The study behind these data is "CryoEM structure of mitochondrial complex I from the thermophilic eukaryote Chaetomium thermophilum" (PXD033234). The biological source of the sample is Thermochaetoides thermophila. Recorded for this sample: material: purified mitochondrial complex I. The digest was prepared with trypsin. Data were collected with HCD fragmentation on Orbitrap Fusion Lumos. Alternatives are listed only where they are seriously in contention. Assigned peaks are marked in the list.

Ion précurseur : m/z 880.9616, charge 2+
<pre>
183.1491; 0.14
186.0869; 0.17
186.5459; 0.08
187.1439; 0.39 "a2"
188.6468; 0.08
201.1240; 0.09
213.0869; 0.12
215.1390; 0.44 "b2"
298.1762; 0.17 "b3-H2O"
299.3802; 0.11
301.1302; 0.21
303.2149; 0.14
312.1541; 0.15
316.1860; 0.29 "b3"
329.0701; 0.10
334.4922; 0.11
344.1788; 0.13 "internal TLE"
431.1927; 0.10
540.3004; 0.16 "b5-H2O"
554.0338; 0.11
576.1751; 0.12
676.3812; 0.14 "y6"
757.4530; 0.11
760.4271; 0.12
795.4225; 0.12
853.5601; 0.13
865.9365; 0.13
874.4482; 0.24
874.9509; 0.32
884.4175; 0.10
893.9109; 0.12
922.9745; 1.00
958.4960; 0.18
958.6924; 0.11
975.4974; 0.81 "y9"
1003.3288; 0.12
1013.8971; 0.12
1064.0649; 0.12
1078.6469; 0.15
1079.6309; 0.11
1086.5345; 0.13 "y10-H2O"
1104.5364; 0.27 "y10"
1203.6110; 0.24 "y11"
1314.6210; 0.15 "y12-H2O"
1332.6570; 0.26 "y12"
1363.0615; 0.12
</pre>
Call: TITLEVEPSDTIDTVK
Estimated probability: 0.90
Runners-up: none found
Formula: C76H129N17O30 | Error: -0.3 ppm | Share of listed intensity explained: 40% | Bonds covered: 7 of 15 | Source protein: 40S ribosomal protein S27a-like protein (CTHT_0018840, G0S2X5) | Organism: Chaetomium thermophilum | Neutral mass: 1759.909 Da | Order not shown by the fragments: T1-I2, P8-D10, T11-K16